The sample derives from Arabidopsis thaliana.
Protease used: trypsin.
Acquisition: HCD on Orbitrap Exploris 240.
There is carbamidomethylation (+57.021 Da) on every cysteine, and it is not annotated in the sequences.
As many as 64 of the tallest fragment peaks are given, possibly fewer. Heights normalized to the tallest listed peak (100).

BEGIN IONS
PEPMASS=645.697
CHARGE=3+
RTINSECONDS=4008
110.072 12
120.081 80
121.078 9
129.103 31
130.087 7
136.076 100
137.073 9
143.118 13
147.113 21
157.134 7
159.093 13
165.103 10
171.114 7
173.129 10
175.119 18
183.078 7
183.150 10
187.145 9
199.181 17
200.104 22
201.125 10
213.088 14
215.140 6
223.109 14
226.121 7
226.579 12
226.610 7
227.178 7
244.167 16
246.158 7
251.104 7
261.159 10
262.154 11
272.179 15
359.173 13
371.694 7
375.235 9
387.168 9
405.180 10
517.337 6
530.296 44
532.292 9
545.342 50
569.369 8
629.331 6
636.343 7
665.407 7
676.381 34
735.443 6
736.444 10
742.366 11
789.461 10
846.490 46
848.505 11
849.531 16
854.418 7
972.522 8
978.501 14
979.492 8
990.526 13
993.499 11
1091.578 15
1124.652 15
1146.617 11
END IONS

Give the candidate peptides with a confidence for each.
KIDLVYGGGSVGLMGLISR [99%]

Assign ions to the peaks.
immonium Y: 136.076
y5: 545.342
y8: 846.490
y6: 676.381
y1: 175.119
internal GLMG: 359.173
b10: 990.526
b12: 1146.617
y2: 262.154
b7: 789.461
y3: 375.235
b10-H2O: 972.522
b5: 569.369

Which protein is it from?
Cytokinin riboside 5'-monophosphate phosphoribohydrolase LOG8 (LOG8, Q84MC2), residues 41 to 59; number of other genes with the same peptide: 2.

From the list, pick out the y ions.
y1, y2, y3, y5, y6 and y8.